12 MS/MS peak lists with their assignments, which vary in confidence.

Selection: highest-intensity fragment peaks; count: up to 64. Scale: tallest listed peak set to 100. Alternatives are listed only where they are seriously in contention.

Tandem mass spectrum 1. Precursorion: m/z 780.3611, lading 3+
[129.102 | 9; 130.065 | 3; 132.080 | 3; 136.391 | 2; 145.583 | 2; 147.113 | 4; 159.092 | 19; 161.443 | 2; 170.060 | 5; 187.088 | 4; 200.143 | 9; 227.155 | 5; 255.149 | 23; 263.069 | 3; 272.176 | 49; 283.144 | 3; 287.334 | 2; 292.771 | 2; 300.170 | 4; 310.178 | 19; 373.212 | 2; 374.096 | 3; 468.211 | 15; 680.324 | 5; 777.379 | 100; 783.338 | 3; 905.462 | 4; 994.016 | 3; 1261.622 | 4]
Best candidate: WLADTEDM[+15.9949]VNNQKPPSADYK picked at isotope +1 (confidence 90%)
Monoisotopic mass: 2337.0583 Da
Share of listed intensity explained: 75%
Fragment matches: y1-H2O at 129.102; y1 at 147.113; imm(W) at 159.092; DM[+15.9949] internal at 263.069; a2 at 272.176; b2 at 300.170; y2 at 310.178; PPSAD internal at 468.211; y6 at 680.324; y7 at 777.379; y8 at 905.462; y11 at 1261.622

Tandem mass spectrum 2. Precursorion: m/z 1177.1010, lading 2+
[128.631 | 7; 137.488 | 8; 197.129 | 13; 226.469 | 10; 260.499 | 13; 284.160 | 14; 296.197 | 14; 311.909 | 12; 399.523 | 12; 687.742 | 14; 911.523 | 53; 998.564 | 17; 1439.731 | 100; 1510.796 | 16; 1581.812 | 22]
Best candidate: TESPVVSAAAPSAADSPPLATTPSK picked at isotope +1 (confidence 60%)
Fragment matches: PV internal at 197.129; SPV internal at 284.160; PVV internal at 296.197; y9 at 911.523; y10 at 998.564; y15 at 1439.731; y16 at 1510.796; y17 at 1581.812

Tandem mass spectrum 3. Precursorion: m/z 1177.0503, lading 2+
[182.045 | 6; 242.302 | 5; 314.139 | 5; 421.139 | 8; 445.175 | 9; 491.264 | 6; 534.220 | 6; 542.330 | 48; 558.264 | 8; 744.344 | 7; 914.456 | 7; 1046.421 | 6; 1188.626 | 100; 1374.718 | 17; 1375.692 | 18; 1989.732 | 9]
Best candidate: DM[+15.9949]GTPSEMIWPGYSELPAVQK picked at isotope +1 (confidence 55%)
Fragment matches: b4 at 421.139; PSEM internal at 445.175; PGYSE internal at 534.220; y5 at 542.330; PSEMIW internal at 744.344; y11 at 1188.626; y12 at 1374.718

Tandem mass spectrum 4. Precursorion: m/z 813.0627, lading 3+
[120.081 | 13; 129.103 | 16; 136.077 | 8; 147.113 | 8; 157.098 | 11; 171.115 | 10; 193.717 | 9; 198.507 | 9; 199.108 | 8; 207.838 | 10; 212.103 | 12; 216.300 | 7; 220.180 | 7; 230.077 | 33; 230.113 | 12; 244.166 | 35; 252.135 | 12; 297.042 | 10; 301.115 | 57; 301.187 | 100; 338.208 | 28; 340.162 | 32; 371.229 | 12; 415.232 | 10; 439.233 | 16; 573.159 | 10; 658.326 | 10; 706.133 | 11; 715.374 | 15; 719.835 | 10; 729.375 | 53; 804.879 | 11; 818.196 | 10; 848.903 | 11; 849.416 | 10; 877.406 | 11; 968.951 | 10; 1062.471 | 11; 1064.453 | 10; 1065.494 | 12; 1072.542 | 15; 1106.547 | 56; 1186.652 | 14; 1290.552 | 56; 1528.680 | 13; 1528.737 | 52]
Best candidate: VGLTQGMM[+15.9949]ASTHVYDISAAANPGK picked at isotope +2 (confidence 45%); or VGLTQGM[+15.9949]MASTHVYDISAAANPGK picked at isotope +2 (confidence 40%)
Too few site-determining ions to place the modification firmly.
Fragment matches, assuming the first: a2 at 129.103; imm(Y) at 136.077; y1 at 147.113; b2 at 157.098; SAA-H2O internal at 212.103; SAA internal at 230.113; y3 at 301.187; ANPG internal at 340.162; b4 at 371.229; y4 at 415.232; y8 at 715.374; y19++ at 968.951; y11 at 1106.547

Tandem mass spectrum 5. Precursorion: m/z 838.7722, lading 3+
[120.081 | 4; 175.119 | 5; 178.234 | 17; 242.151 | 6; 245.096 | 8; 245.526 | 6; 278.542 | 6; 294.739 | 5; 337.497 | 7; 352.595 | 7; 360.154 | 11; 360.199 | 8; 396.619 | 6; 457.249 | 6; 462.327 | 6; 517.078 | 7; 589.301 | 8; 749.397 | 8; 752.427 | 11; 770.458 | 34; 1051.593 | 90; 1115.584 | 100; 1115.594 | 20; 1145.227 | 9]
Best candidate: LQQNVSLPFN[+0.9840]GSIPM[+15.9949]TPSLIGQR (confidence 45%); or LQQN[+0.9840]VSLPFNGSIPM[+15.9949]TPSLIGQR (confidence 10%)
Fragment matches, assuming the first: imm(F) at 120.081; y1 at 175.119; b2 at 242.151; PM[+15.9949] internal at 245.096; PFN[+0.9840] internal at 360.154; y3 at 360.199; y7-H2O at 752.427; y7 at 770.458; y10-CH4SO at 1051.593; y10 at 1115.584

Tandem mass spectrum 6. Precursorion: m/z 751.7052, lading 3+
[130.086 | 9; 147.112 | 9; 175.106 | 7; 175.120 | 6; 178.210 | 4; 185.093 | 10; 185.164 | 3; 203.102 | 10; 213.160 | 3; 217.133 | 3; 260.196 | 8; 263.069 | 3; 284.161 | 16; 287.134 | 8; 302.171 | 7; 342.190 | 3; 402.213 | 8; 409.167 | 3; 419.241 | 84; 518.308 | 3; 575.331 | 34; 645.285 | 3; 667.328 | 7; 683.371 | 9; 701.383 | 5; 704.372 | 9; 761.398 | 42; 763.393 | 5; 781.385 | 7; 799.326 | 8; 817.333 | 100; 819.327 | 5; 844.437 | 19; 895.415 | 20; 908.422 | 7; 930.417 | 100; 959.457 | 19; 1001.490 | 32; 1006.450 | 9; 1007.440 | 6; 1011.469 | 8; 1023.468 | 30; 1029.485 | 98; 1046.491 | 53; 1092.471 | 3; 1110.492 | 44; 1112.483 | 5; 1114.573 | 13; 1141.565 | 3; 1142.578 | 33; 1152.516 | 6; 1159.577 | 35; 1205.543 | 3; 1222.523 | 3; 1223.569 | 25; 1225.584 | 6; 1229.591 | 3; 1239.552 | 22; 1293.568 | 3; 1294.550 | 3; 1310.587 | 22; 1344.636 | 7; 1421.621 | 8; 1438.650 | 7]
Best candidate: TTVLANTLQASEQNNYDEIK picked at isotope +1 (confidence 99%)
Monoisotopic mass: 2251.0968 Da
Share of listed intensity explained: 21%
Fragment matches: y1-NH3 at 130.086; y1 at 147.112; a2 at 175.106; b2-H2O at 185.093; b2 at 203.102; y2 at 260.196; b3-H2O at 284.161; ANT internal at 287.134; b3 at 302.171; y5 at 667.328; b7-H2O at 683.371; b7 at 701.383; y7 at 895.415; y8-NH3 at 1006.450; y8 at 1023.468; y9 at 1152.516; y10-NH3 at 1222.523; y10 at 1239.552; y11-NH3 at 1293.568; y11 at 1310.587; y12-NH3 at 1421.621; y12 at 1438.650

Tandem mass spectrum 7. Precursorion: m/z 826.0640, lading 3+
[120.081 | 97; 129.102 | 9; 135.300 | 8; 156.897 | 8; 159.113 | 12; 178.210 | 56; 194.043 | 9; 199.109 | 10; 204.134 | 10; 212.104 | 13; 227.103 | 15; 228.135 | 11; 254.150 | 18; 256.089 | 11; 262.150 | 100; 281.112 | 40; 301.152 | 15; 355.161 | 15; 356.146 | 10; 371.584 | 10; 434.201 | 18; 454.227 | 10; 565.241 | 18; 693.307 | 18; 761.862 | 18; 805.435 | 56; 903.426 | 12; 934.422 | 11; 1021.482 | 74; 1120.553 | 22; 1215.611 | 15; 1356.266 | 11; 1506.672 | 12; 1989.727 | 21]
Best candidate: SVNLDSWTPEQVVSLQQMGN[+0.9840]SR (confidence 90%)
Monoisotopic mass: 2475.1700 Da
Precursor mass error: +0.1 ppm
Share of listed intensity explained: 38%
Fragment matches: a2 at 159.113; y2 at 262.150; b3 at 301.152; PEQ internal at 355.161; y4 at 434.201; y5 at 565.241; y6 at 693.307; b8 at 903.426; y9 at 1021.482; y10 at 1120.553

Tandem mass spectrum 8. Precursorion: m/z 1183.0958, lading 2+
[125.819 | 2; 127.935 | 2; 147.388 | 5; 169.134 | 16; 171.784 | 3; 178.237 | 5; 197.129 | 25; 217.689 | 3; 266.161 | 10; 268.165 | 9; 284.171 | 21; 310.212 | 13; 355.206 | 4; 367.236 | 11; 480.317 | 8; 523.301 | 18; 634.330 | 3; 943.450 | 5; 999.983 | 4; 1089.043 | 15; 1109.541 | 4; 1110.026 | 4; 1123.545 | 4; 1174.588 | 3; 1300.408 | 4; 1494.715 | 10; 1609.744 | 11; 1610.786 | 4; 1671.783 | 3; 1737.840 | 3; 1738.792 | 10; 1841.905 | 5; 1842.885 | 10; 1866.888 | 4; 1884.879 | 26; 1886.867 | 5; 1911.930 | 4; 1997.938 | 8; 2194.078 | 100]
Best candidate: GIPVIFQDELEERGEEPAAHK picked at isotope +1 (confidence 99%)
Monoisotopic mass: 2363.1757 Da
Share of listed intensity explained: 76%
Fragment matches: PV-CO internal at 169.134; PV internal at 197.129; y2-H2O at 266.161; b3 at 268.165; y2 at 284.171; IPV internal at 310.212; y3 at 355.206; b4 at 367.236; b5 at 480.317; y5 at 523.301; y6-H2O at 634.330; b20++ at 1109.541; y10 at 1123.545; y13 at 1494.715; y14 at 1609.744; b16 at 1841.905; y16 at 1884.879; y17 at 1997.938; y19 at 2194.078

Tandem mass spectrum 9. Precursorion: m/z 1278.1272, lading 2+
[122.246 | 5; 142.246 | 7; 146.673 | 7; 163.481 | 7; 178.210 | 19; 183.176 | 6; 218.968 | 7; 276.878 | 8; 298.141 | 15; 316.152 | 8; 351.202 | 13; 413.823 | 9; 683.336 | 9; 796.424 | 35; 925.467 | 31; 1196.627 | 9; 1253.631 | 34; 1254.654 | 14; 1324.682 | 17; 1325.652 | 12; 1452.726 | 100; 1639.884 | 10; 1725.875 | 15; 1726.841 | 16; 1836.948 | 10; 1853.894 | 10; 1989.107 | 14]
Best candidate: DTVANSLQ[+0.9840]SSVGAAGSAIETGSSLFGK (confidence 50%); or DTVAN[+0.9840]SLQSSVGAAGSAIETGSSLFGK (confidence 35%)
Fragment matches, assuming the first: b3-H2O at 298.141; b3 at 316.152; y3 at 351.202; b7-H2O at 683.336; y8 at 796.424; y9 at 925.467; y12 at 1196.627; y14 at 1324.682; y19 at 1725.875

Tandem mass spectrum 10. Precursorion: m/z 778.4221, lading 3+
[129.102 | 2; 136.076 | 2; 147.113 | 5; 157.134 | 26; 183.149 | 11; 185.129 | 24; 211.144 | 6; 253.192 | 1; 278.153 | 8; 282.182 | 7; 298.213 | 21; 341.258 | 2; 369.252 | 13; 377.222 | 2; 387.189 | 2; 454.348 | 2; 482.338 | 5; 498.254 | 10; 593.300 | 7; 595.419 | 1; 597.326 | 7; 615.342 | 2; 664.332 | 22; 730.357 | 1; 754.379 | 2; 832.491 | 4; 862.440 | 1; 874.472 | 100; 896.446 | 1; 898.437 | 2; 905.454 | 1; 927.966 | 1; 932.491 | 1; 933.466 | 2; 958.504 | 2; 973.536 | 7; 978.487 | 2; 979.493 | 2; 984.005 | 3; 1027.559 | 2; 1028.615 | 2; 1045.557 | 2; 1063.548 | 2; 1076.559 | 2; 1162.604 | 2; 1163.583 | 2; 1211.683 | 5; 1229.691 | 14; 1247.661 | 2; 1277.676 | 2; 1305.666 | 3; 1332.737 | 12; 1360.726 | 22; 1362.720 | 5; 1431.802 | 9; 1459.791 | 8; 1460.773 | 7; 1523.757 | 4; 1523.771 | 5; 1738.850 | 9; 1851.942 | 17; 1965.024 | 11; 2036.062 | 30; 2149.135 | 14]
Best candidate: no peptide assigned

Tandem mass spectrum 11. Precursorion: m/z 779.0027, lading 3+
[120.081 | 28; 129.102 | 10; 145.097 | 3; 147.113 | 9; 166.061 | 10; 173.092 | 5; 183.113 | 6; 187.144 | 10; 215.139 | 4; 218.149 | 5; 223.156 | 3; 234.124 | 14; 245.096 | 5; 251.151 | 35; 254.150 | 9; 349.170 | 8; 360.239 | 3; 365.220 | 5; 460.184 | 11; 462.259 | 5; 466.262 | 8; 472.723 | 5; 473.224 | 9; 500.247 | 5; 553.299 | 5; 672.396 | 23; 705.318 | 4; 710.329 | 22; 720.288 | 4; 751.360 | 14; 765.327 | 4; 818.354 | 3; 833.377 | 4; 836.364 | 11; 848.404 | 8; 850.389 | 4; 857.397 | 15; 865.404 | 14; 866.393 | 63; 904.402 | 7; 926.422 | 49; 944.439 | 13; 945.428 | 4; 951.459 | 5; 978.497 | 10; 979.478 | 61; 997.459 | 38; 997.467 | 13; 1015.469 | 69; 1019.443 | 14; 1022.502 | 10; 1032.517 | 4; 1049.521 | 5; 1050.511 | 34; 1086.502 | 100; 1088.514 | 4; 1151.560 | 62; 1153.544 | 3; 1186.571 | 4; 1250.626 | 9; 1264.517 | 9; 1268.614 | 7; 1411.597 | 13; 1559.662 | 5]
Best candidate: ITDN[+0.9840]GQFFFNMDAQDDDRGK (confidence 80%)
Fragment matches: imm(F) at 120.081; y1-H2O at 129.102; y1 at 147.113; a2 at 187.144; b2 at 215.139; y3 at 360.239; y6 at 705.318; y7 at 833.377; y9 at 1019.443; y11 at 1264.517; y12 at 1411.597

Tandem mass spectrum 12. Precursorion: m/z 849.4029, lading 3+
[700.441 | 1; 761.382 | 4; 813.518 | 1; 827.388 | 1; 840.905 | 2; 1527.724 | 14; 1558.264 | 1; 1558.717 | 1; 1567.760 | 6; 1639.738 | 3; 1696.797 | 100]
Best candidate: unidentified

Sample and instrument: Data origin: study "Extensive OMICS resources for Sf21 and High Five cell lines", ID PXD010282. The study's record names Spodoptera frugiperda and Trichoplusia ni. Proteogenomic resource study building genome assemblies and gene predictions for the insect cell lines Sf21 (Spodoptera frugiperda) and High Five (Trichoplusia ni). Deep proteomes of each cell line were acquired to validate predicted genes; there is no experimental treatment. Protease used: trypsin. Fragment peaks have been charge-reduced to 1+ wherever their charge could be determined.